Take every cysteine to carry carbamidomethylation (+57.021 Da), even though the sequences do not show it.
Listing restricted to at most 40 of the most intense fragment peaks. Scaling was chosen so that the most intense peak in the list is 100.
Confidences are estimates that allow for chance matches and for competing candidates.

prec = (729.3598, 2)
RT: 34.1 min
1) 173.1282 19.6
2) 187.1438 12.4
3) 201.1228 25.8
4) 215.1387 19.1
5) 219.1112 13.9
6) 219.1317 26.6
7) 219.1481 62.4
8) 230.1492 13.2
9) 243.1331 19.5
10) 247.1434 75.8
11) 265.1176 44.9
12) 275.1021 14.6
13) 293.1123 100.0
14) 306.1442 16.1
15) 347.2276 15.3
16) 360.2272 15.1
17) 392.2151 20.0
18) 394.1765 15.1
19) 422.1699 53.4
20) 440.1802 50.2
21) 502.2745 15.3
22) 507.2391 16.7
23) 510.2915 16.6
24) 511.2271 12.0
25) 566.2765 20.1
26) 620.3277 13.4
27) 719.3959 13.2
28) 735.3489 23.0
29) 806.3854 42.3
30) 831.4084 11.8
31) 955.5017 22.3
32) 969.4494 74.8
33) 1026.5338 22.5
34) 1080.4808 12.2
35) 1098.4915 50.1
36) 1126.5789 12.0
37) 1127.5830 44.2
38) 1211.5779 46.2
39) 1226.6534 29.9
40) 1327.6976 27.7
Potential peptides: {"VFLEYADIDSASK": "near certain"}
Molecular formula: C66H100N14O23
Monoisotopic mass: 1456.7086 Da
Share of listed intensity explained: 39%
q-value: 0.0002
Order not fixed by the main ion series: V1-F2, S10-K13
Marked peaks: 219.1481 a2, 247.1434 b2, 360.2272 b3, 392.2151 y4, 507.2391 y5, 620.3277 y6, 735.3489 y7, 806.3854 y8, 969.4494 y9, 1080.4808 y10-H2O, 1098.4915 y10, 1211.5779 y11

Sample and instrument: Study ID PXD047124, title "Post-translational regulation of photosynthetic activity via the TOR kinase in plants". Taxon: Nicotiana benthamiana. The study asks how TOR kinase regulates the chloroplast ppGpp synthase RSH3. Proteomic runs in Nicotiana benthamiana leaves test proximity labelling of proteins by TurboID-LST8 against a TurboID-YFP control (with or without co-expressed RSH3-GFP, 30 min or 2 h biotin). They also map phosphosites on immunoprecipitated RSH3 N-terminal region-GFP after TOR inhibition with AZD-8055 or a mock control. Sample conditions: material: leaf; treatment: AZD-8055 (TOR inhibitor); dose: 10 µM. The digest was prepared with trypsin. How were the spectra acquired? On Q Exactive, using HCD.